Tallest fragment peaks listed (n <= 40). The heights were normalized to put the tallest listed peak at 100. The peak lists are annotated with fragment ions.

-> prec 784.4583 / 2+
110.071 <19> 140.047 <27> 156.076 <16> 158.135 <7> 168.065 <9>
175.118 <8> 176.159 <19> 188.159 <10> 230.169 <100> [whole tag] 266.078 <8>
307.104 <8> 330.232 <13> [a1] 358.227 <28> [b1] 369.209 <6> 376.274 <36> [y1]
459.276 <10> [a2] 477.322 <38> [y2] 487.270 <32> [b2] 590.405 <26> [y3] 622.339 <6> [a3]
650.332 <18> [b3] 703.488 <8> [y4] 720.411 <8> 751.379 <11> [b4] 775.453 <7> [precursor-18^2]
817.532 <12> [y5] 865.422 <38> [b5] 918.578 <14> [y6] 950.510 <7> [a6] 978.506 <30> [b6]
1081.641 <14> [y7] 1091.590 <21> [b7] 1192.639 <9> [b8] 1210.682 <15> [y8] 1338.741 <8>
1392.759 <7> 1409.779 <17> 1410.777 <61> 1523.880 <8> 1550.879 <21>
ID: (+229.16)-QEYTNIITK(+229.16) (prob. 0.99)
Calculated monoisotopic mass: 1566.9023 Da; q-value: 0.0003; Order not fixed by the main ion series: none

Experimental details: Taxon: Nematostella vectensis. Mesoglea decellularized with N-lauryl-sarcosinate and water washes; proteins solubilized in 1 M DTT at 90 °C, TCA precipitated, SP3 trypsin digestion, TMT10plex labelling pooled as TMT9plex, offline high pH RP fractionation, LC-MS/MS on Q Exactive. The sample: material: decellularized mesoglea (extracellular matrix). Protease for the digest: trypsin. What were the spectra measured on? Q Exactive.